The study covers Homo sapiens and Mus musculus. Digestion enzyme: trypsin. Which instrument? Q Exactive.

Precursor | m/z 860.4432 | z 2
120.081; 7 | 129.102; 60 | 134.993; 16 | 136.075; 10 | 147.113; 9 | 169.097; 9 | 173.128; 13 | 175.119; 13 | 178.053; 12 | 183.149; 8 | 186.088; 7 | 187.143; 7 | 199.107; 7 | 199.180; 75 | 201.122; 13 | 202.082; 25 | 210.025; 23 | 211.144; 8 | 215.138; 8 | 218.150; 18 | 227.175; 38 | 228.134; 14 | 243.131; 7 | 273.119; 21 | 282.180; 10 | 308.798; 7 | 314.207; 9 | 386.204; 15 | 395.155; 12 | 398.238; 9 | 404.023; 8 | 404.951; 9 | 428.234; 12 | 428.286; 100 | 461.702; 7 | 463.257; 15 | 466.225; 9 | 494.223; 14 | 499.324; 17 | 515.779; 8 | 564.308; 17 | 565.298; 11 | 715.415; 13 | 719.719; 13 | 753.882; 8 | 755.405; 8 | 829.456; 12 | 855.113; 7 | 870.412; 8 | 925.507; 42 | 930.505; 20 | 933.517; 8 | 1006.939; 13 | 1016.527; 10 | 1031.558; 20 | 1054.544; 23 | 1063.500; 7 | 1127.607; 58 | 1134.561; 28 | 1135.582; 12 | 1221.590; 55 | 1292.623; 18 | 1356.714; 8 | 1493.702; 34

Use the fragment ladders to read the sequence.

Precursor m/z = 860.4432, charge = 2+, neutral mass = 1718.872 Da.

Here is the y series, read from the C-terminus and starting from water plus a proton (19.018):
y1 147.113: +128.095 = K
y2 218.150: +71.037 = A
y4 428.286: +210.136 = maybe L/I + P; order not shown
y5 499.324: +71.038 = A
y7 715.415: +216.091 = maybe D + T, or E + S; order not shown
y8 829.456: +114.041 = N
y9 930.505: +101.049 = T
y10 1031.558: +101.053 = T
y11 1134.561: +103.003 = C
y12 1221.590: +87.029 = S
y(n) 1493.702: +272.112 = a gap of unknown composition
Last y -> MH+ (whole peptide): 226.18 = maybe L/I + L/I

Here is the b series, read from the N-terminus and starting from a proton (1.007):
b2 227.175: +226.168 = maybe L/I + L/I
b3 314.207: +87.032 = S

Given the precursor mass, the b ion at 314.207 and the y ion at 1221.590 break bonds that are 185.09 apart: maybe A + N, or G + Q; order not shown

Result: {226.168}S{185.09}SCTTN{216.091}A{210.136}AK, incomplete where a mass is shown.

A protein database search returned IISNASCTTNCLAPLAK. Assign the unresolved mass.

226.168 = II (calculated 226.168)
185.09 = NA (calculated 185.080)
216.091 = CL (calculated 216.093)
210.136 = PL (calculated 210.137)
Calculated mass 1718.870 Da; observed 1718.872 Da.

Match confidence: secure, 99%
Marked peaks: 129.102 is y1-H2O+, 147.113 is y1+, 169.097 is AP internal, 183.149 is PL-CO internal, 186.088 is NA internal, 199.180 is a2+, 201.122 is y2-NH3+, 202.082 is SN internal, 211.144 is PL internal, 218.150 is y2+, 227.175 is b2+, 273.119 is SNA internal, 282.180 is LAP internal, 314.207 is b3+, 386.204 is ISNA internal, 428.286 is y4+, 499.324 is y5+, 715.415 is y7+, 829.456 is y8+, 930.505 is y9+, 1031.558 is y10+, 1134.561 is y11+, 1221.590 is y12+, 1493.702 is y15+